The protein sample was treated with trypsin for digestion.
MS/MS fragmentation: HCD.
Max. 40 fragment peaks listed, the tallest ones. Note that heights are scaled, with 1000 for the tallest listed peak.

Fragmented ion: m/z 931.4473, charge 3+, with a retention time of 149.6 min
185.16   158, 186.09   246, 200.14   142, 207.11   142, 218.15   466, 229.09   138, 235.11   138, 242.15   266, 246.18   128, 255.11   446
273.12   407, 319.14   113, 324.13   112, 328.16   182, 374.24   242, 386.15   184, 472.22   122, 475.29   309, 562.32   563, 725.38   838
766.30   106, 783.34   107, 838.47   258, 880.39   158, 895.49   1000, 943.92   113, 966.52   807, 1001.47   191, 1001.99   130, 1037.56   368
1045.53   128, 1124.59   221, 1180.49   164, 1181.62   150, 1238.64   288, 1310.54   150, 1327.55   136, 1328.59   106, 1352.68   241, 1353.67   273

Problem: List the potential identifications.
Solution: ANSMLSFEENGFINGGSAAGIYSTGVAK - 99%

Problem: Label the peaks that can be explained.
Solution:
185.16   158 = n/a, 186.09   246 = b2, 200.14   142 = y2-H2O, 207.11   142 = int SF-CO, 218.15   466 = y2, 229.09   138 = int NGG, 235.11   138 = int SF, 242.15   266 = int AGI, 246.18   128 = n/a, 255.11   446 = b3-H2O
273.12   407 = b3, 319.14   113 = int NGF, 324.13   112 = n/a, 328.16   182 = n/a, 374.24   242 = y4, 386.15   184 = b4-H2O, 472.22   122 = n/a, 475.29   309 = y5, 562.32   563 = y6, 725.38   838 = y7
766.30   106 = n/a, 783.34   107 = n/a, 838.47   258 = y8, 880.39   158 = b8, 895.49   1000 = y9, 943.92   113 = n/a, 966.52   807 = y10, 1001.47   191 = n/a, 1001.99   130 = n/a, 1037.56   368 = y11
1045.53   128 = n/a, 1124.59   221 = y12, 1180.49   164 = b11, 1181.62   150 = y13, 1238.64   288 = y14, 1310.54   150 = b12-NH3, 1327.55   136 = b12, 1328.59   106 = n/a, 1352.68   241 = y15, 1353.67   273 = y15 M+1

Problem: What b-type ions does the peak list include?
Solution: b2, b3, b8, b11 and b12.

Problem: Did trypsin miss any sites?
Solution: There are none.